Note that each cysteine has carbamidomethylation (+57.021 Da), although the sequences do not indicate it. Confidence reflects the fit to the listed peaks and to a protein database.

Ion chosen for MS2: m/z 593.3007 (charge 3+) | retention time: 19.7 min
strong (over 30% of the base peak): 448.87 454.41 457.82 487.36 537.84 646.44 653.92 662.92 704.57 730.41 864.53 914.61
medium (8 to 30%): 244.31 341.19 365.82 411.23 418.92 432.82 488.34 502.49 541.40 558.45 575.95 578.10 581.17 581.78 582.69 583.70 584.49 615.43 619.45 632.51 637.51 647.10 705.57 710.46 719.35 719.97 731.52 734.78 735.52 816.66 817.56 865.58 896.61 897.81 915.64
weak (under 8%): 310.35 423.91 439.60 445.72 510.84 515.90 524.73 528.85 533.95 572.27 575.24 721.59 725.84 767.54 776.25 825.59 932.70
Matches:
* KVIISYCPSN[+0.9840]GAPNTR: 98%
Molecular formula: C76H124N22O25S; Precursor mass error: -1.5 ppm; Backbone bonds with an ion: 10 of 15; Organism: Trypanosoma brucei; Precursor neutral mass: 1776.880 Da; Order not fixed by the main ion series: V2-I3, P8-S9, P13-R16
Fragment assignments: 244.31 (y4(2+)), 341.19 (b3), 365.82 (y7(2+)), 432.82 (b7(2+)), 454.41 (b4), 457.82 (y9(2+)), 487.36 (y4), 488.34 (y4 iso1), 515.90 (b9-H2O(2+)), 524.73 (b9(2+)), 528.85 (y10-H2O(2+)), 537.84 (y10(2+)), 541.40 (b5), 558.45 (y5), 615.43 (y6), 619.45 (y11(2+)), 637.51 (b12-H2O(2+)), 646.44 (b12(2+)), 662.92 (y12(2+)), 704.57 (b6), 705.57 (b6 iso1), 719.35 (y13(2+)), 730.41 (y7), 731.52 (y7 iso1), 825.59 (y15(2+)), 864.53 (b7), 865.58 (b7 iso1), 914.61 (y9), 915.64 (y9 iso1)

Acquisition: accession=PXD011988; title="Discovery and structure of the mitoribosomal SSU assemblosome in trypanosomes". This one is from Trypanosoma brucei brucei TREU927. Recorded for this sample: strain: TREU927; material: affinity-purified mitoribosomal small subunit assembly intermediate. Digestion of the proteins employed trypsin. What were the spectra measured on? LTQ Orbitrap Elite. Fragments were measured at unit resolution, so match them within 0.5 m/z.